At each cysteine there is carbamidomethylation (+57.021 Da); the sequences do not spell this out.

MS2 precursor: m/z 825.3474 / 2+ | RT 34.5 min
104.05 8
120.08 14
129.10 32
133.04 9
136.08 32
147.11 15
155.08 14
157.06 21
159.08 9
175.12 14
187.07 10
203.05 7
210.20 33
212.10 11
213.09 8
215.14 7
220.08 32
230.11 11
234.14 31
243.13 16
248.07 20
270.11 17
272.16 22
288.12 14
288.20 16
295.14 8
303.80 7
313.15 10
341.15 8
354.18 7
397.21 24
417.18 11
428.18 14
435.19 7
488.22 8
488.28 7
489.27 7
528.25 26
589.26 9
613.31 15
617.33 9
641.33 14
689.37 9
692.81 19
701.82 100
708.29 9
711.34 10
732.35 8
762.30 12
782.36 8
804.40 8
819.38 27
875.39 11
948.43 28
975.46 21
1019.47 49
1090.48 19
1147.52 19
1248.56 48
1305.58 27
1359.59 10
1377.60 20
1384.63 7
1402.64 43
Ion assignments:
* 104.05 = imm M
* 129.10 = y1-H2O
* 133.04 = a1
* 136.08 = imm Y
* 147.11 = y1
* 155.08 = internal PG
* 159.08 = internal GT
* 212.10 = internal PGG
* 220.08 = a2
* 234.14 = y2
* 248.07 = b2
* 313.15 = internal PGGT
* 397.21 = y3
* 428.18 = internal PGGTN[+0.9840]
* 528.25 = y4
* 641.33 = y5
* 692.81 = y13-H2O(2+)
* 701.82 = y13(2+)
* 804.40 = y6
* 975.46 = y8
* 1090.48 = y9
* 1248.56 = y11
* 1305.58 = y12
* 1384.63 = y13-H2O
* 1402.64 = y13
Suggested sequence: CSPGGTN[+0.9840]GNYIMYSK - 90%
Modified residues: deamidation on N7; Elemental formula: C69H104N18O25S2; Monoisotopic mass: 1648.6861 Da; Share of listed intensity explained: 53%; Protein match: ADAM10 endopeptidase (LOC116291980, A0A6P8HQW9); Observed mass: 1648.680 Da

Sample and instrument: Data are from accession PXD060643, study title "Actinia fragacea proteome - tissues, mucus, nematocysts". The origin of the sample is Actinia fragacea. Peptides were generated by digestion with trypsin. Instrument = Q Exactive HF; fragmentation = HCD.